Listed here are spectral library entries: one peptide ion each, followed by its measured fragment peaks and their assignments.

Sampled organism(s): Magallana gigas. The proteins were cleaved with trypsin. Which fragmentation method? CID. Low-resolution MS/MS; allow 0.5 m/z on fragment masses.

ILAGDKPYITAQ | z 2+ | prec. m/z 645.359
(218.16 104) y2
(227.19 138) b2
(319.27 143) y3
(428.36 87)
(470.36 97) b5
(522.87 130)
(532.05 562)
(533.00 190)
(558.42 86)
(563.45 460)
(572.12 268)
(577.34 87)
(588.60 124)
(596.56 98)
(598.32 167) b6
(600.31 94)
(601.40 105)
(602.53 88)
(609.68 141)
(610.50 121)
(611.53 93)
(612.49 133)
(616.19 106)
(619.14 144)
(622.30 98)
(623.20 159)
(624.00 104)
(626.51 170)
(627.46 485)
(628.35 191)
(630.27 132)
(632.68 139)
(633.62 264)
(634.52 112)
(635.72 616)
(636.49 999) prec-H2O++
(637.38 95)
(692.47 181) y6
(713.46 99)
(714.53 115)
(730.26 104)
(766.42 101)
(816.62 104)
(818.48 115)
(820.66 88)
(833.46 95)
(846.68 175)
(851.82 161)
(852.58 159)
(853.54 100)
(858.49 114) b8
(890.42 158)
(971.55 630) b9
(972.56 250) b9 isotope
(991.44 134)
(992.47 217) y9
(993.43 92) y9 isotope
(1062.51 137)
(1063.51 527) y10
(1064.49 222) y10 isotope
(1072.58 393) b10
(1073.58 194) b10 isotope
(1143.63 795) b11
(1144.61 387) b11 isotope
Assignment confidence: 99%

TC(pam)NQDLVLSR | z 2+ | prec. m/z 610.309
(248.18 99) a2
(262.21 177) y2
(276.19 328) b2
(311.26 191)
(355.16 487)
(358.46 102)
(375.34 526) y3
(376.28 82) y3 isotope
(446.31 112)
(474.35 422) y4
(475.40 77) y4 isotope
(479.92 92)
(492.34 76)
(510.32 103)
(518.20 121) b4
(522.66 111)
(559.77 137)
(560.41 87)
(570.54 79) y5-NH3
(574.78 169)
(575.42 82)
(577.21 106)
(578.28 90)
(579.94 284)
(581.17 79)
(583.04 80)
(583.94 184)
(587.41 226) y5
(588.58 159)
(591.56 101)
(592.52 255)
(593.34 115)
(597.95 141)
(598.85 259)
(600.58 469)
(601.56 817) prec-H2O++
(602.35 112)
(603.55 89)
(633.30 117) b5
(702.47 303) y6
(703.56 112) y6 isotope
(711.11 155)
(712.18 75)
(721.45 75)
(728.39 699) b6-H2O
(729.45 244) b6-H2O isotope
(736.18 81)
(746.49 135) b6
(757.59 128)
(776.05 239)
(784.44 78)
(807.04 154)
(827.44 75) b7-H2O
(828.38 125) b7-NH3
(830.50 183) y7
(831.51 82) y7 isotope
(845.48 178) b7
(846.53 82) b7 isotope
(850.16 150)
(891.47 113)
(941.57 83)
(944.55 999) y8
(945.54 322) y8 isotope
(958.50 116) b8
Assignment confidence: 90%

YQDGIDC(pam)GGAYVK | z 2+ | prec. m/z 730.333
(246.22 37) y2
(258.23 22)
(275.13 88) b2-NH3
(286.30 39)
(292.14 235) b2
(390.18 30) b3-NH3
(397.23 35)
(407.19 129) b3
(408.35 21) b3 isotope
(409.26 75) y3
(449.25 36)
(464.20 57) b4
(515.00 27)
(537.25 63) y5
(549.25 98) a5
(550.23 43)
(559.37 39)
(560.29 30)
(565.68 31)
(577.25 127) b5
(583.75 22)
(594.29 182) y6
(595.28 54) y6 isotope
(639.85 37)
(648.68 124) y12++
(649.34 66)
(664.33 38) a6
(669.39 22)
(674.24 28) b6-H2O
(685.62 22)
(692.20 218) b6
(693.26 46) b6 isotope
(697.31 32)
(698.98 30)
(700.52 25)
(704.03 35)
(713.02 459)
(715.46 30)
(721.20 179) prec-H2O++
(721.90 278)
(768.32 381) y7
(769.41 137) y7 isotope
(813.22 25)
(866.33 51)
(867.30 26)
(883.34 866) y8
(884.34 293) y8 isotope
(996.40 84) y9
(997.49 50) y9 isotope
(1033.39 22) b10-H2O
(1051.31 69) b10
(1052.40 29) b10 isotope
(1053.42 334) y10
(1054.40 128) y10 isotope
(1150.49 28) y11-H2O
(1168.45 999) y11
(1169.49 440) y11 isotope
(1170.50 30)
(1214.35 63) b11
(1215.41 45) b11 isotope
(1280.53 23)
(1296.57 33) y12
(1313.49 105) b12
(1314.48 43) b12 isotope
Assignment confidence: 90%